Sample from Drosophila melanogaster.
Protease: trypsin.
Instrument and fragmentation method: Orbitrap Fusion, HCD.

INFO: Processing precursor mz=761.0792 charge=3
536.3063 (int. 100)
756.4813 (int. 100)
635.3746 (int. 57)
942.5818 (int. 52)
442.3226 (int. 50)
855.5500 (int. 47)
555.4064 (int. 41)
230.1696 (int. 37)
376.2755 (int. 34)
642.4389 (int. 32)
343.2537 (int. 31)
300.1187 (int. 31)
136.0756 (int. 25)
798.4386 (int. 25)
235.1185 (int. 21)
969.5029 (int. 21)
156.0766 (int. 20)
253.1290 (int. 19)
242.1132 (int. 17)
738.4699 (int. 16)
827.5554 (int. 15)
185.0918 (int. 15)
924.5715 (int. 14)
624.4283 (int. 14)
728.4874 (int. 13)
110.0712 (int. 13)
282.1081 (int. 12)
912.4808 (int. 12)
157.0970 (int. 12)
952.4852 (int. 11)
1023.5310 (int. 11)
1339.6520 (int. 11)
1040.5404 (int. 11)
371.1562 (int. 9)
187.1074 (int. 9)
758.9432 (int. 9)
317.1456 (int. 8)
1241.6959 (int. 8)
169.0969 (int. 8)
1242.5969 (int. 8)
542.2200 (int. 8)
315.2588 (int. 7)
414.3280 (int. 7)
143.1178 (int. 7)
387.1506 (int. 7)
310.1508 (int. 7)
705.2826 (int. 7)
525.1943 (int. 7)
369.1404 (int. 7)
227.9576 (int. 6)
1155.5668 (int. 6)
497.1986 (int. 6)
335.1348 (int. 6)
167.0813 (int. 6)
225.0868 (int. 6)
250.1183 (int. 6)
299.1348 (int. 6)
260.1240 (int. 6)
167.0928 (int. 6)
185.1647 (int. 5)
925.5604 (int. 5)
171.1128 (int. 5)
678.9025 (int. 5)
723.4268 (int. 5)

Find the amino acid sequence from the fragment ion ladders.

The precursor, m/z 761.0792 with charge state 3+, has neutral mass 2280.216 Da.

y series | from C-terminus | start H2O + H+ (19.018):
y1 376.2755: +357.2577 = K(+229.16)
y2 536.3063: +160.0308 = C(+57.02)
y3 635.3746: +99.0683 = V
y4 798.4386: +163.0640 = Y
y5 912.4808: +114.0422 = N
y6 969.5029: +57.0221 = G
y7 1040.5404: +71.0375 = A
y8 1155.5668: +115.0264 = D
y9 1242.5969: +87.0301 = S
y10 1339.6520: +97.0551 = P
Whole peptide (MH+) minus the last y ion: 941.57 = a gap, left open

Here is the b series, read from the N-terminus and starting from a proton (1.007):
b1 343.2537: +342.2464 = L/I with the terminal +229.16
b2 442.3226: +99.0689 = V
b3 555.4064: +113.0838 = L/I
b4 642.4389: +87.0325 = S
b5 756.4813: +114.0424 = N
b6 855.5500: +99.0687 = V
b7 942.5818: +87.0318 = S
b ion 1241.6959: +299.1141 = a gap, left open

Calculated mass 2280.219 Da; matched peptide (+229.16)-LVISNVSPSDAGNYVC(+57.02)K(+229.16). Caveat: nothing in these steps tells L from I.

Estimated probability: 0.99
Fragment annotation: 136.0756 imm(Y) | 157.0970 internal-SP-28 | 167.0813 internal-SP-18 | 169.0969 internal-VS-18 | 185.0918 internal-SP | 187.1074 internal-VS | 230.1696 cleaved tag | 282.1081 internal-PSD-18 | 300.1187 internal-PSD | 315.2588 a1 | 335.1348 internal-GNY | 343.2537 b1 | 371.1562 internal-PSDA | 376.2755 y1 | 387.1506 internal-SPSD | 414.3280 a2 | 442.3226 b2 | 536.3063 y2 | 542.2200 internal-PSDAGN | 555.4064 b3 | 624.4283 b4-18 | 635.3746 y3 | 642.4389 b4 | 728.4874 a5 | 738.4699 b5-18 | 756.4813 b5 | 798.4386 y4 | 827.5554 a6 | 855.5500 b6 | 912.4808 y5 | 924.5715 b7-18 | 925.5604 b7-17 | 942.5818 b7 | 969.5029 y6 | 1040.5404 y7 | 1155.5668 y8 | 1241.6959 b10 | 1242.5969 y9 | 1339.6520 y10